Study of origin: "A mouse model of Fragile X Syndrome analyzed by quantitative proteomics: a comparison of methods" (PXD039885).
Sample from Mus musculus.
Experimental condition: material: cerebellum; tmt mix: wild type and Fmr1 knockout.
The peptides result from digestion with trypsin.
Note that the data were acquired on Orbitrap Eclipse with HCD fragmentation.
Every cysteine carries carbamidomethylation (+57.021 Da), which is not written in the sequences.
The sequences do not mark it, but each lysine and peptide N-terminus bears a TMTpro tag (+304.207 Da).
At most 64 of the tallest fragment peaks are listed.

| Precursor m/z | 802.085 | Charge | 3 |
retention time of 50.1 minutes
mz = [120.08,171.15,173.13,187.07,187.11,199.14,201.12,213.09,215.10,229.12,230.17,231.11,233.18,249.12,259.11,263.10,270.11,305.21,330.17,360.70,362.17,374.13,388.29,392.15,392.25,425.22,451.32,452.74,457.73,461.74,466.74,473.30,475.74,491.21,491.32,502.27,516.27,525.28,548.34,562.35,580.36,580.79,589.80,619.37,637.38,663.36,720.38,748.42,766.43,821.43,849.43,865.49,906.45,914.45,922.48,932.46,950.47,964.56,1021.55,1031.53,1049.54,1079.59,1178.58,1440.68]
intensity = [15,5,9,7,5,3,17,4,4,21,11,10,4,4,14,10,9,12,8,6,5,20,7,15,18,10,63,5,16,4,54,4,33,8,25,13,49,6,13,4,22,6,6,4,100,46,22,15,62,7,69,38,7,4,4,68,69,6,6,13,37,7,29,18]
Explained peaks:
mz,ion
451.32,y1 +K
580.36,y2 +E
637.38,y3 +G
766.43,y4 +E
865.49,y5 +V
964.56,y6 +V
1079.59,y7 +D
392.25,b1 +S
491.32,b2 +V
548.34,b3 +G
663.36,b4 +D
720.38,b5 +G
849.43,b6 +E
950.47,b7 +T
1049.54,b8 +V
1178.58,b9 +E
1440.68,b11 +FD
562.35,y2-H2O
619.37,y3-H2O
748.42,y4-H2O
473.30,b2-H2O
932.46,b7-H2O
1031.53,b8-H2O
821.43,a6
922.48,a7
1021.55,a8
171.15,internal-VV-CO
173.13,internal-TV-CO
187.07,internal-GE
187.11,internal-DV-CO
199.14,internal-VV
201.12,internal-TV
215.10,internal-DV
229.12,internal-VE
263.10,internal-FD
330.17,internal-ETV
362.17,internal-FDV
374.13,internal-EFD-H2O
392.15,internal-EFD
491.21,internal-VEFD
120.08,immonium F
305.21,intact tag
Peptide: SVGDGETVEFDVVEGEK
Probability correct: 0.99
Lower-ranked matches: none in contention
Modifications: only the fixed ones
Molecular formula: C92[13C]14H168N20[15N]4O38
Theoretical neutral mass: 2403.2302 Da
Bonds covered: 16 of 16
Neutral mass: 2403.233 Da
Order not shown by the fragments: none